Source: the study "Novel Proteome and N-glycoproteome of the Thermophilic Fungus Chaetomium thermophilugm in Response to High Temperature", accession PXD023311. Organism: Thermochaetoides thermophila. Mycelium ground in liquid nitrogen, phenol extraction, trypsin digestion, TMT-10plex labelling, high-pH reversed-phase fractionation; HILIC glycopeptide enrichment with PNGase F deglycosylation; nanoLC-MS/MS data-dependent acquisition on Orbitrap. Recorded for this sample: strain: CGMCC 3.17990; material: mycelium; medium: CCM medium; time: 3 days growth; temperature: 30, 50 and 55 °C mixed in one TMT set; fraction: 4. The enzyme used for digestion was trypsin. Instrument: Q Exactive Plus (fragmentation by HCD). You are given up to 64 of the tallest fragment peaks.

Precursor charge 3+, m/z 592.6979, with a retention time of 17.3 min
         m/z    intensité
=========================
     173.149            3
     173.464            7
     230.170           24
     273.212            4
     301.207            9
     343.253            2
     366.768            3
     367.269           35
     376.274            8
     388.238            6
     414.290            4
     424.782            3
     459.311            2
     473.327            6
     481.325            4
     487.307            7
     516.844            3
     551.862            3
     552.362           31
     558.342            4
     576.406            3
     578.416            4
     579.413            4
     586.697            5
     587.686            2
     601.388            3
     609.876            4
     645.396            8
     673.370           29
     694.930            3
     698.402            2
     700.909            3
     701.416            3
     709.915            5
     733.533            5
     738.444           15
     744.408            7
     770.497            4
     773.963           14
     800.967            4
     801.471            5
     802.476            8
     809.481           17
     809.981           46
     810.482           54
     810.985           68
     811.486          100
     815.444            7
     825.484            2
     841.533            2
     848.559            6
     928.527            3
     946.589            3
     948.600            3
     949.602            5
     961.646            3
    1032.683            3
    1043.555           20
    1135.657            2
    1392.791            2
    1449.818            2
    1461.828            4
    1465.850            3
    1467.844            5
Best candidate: [+229.1629]-ASVADAALDK[+229.1629]K[+229.1629] (0.99)
Mods: a TMT 6/10/11-plex tag on the N-terminus, a TMT 6/10/11-plex tag on K10 and a TMT 6/10/11-plex tag on K11 | Monoisotopic mass: 1775.0761 Da | Backbone bonds with an ion: 10 of 10 | From protein: Aconitate hydratase, mitochondrial (CTHT_0048840, G0SB45) | Taxon: Chaetomium thermophilum | Specificity: one end was not made by the enzyme | Order taken from the database: none
Matched peaks:
cleaved tag 230.170
a1 273.212
b1 301.207
y2++ 367.269
y1 376.274
b2 388.238
y3++ 424.782
a3 459.311
y4++ 481.325
b3 487.307
y5++ 516.844
y6++ 552.362
b4 558.342
precursor-H2O+++ 586.697
y7++ 609.876
y8++ 645.396
b5 673.370
y9++ 694.930
b10++ 700.909
b10++ M+1 701.416
y2 733.533
y10++ 738.444
b6 744.408
b7 815.444
y3 848.559
b8 928.527
y4 961.646
y5 1032.683
b9 1043.555